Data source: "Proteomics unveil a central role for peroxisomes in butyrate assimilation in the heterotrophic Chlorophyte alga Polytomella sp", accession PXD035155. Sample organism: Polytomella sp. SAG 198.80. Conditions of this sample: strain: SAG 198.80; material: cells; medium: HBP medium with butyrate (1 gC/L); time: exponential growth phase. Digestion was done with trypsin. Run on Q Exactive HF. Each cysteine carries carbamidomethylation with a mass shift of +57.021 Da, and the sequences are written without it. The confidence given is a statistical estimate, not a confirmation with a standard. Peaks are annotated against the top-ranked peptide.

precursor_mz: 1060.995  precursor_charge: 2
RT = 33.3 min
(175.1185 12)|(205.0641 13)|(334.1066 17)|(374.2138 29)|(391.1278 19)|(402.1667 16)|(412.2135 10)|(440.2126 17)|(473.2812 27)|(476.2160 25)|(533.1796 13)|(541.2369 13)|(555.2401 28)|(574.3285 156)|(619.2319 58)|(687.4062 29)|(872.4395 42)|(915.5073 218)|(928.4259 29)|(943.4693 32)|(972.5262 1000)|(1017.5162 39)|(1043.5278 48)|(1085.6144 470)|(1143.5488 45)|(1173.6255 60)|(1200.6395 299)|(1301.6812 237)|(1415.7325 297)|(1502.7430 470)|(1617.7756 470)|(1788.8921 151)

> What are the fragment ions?
175.1185 is y1 +R, 374.2138 is y3 +QA, 473.2812 is y4 +V, 574.3285 is y5 +T, 687.4062 is y6 +I, 915.5073 is y8 +PM, 972.5262 is y9 +G, 1085.6144 is y10 +I, 1200.6395 is y11 +D, 1301.6812 is y12 +T, 1415.7325 is y13 +N, 1502.7430 is y14 +S, 1617.7756 is y15 +D, 205.0641 is b2 +M(+15.99)G, 334.1066 is b3 +E, 391.1278 is b4 +G, 619.2319 is b6 +LD, 440.2126 is b5-CH4SO, 555.2401 is b6-CH4SO

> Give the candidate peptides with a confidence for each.
M(+15.99)GEGLDSNTDIGPMITVQAR (confidence 0.99)